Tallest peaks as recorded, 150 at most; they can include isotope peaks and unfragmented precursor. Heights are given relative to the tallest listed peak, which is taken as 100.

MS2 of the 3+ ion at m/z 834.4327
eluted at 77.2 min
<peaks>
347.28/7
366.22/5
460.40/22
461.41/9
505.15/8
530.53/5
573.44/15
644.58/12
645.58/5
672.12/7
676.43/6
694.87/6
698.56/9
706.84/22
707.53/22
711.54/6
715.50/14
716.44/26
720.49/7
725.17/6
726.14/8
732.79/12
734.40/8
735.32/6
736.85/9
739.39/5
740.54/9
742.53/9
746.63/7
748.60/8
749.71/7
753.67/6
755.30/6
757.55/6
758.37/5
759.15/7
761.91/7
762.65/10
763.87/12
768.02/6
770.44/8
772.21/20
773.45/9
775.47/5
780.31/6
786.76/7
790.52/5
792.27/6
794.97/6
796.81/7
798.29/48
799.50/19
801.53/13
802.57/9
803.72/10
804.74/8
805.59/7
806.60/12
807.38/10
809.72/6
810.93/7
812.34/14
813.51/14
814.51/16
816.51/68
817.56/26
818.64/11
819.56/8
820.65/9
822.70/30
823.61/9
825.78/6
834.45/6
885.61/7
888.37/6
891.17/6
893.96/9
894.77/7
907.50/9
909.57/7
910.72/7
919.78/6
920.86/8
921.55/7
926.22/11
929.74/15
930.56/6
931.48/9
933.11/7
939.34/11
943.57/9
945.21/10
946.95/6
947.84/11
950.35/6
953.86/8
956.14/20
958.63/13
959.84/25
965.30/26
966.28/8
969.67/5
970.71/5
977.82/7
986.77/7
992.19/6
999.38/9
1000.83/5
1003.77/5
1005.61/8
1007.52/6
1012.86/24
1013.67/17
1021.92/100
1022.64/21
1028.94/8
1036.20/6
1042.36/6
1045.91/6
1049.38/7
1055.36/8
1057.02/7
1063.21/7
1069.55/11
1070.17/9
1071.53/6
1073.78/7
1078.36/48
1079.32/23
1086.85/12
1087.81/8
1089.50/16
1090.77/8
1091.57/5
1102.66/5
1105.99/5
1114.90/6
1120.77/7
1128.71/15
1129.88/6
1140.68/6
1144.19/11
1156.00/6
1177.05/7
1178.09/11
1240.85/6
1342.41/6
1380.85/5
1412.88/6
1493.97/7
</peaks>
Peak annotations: y3+ = 347.28 | y4+ = 460.40 | y5+ = 573.44 | y6+ = 644.58 | y7+ = 715.50 | y9+ = 958.63 | y10+ = 1089.50 | b7+ = 757.55 | b9+ = 943.57 | b13+ = 1412.88 | b13++ = 706.84 | b16++ = 893.96 | b17++ = 929.74 | b18++ = 965.30 | b19++ = 1021.92 | b20++ = 1078.36 | b21++ = 1128.71 | b15-H2O++ = 820.65 | b18-H2O++ = 956.14 | y4+ 13C = 461.41 | y6+ 13C = 645.58
Likeliest peptide: RTPGFTPADIENLMNEAAILTAR
Confidence: 99%
Could also be: none close
Modifications: none
Calculated mass: 2500.2744 Da
Error: +0.7 ppm
Share of listed intensity explained: 24%
Neutral mass: 2500.276 Da
Residues the ladder does not order: R1-P7, A8-D9, I10-L13, N15-E16, A22-R23

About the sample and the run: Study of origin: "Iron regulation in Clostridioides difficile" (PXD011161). In terms of species, the sample is from Clostridioides difficile 050-P50-2011. Conditions of this sample: material: cells (cytoplasmic proteome); genotype: wild type; treatment: low iron; dose: 0.2 µM iron; time: exponential growth phase; medium: Clostridium difficile minimal medium (CDMM). The protease used was trypsin. The mass spectrometer used was LTQ Orbitrap Elite, with CID as the fragmentation method. Fragment masses are of low resolution, good to about 0.5 m/z.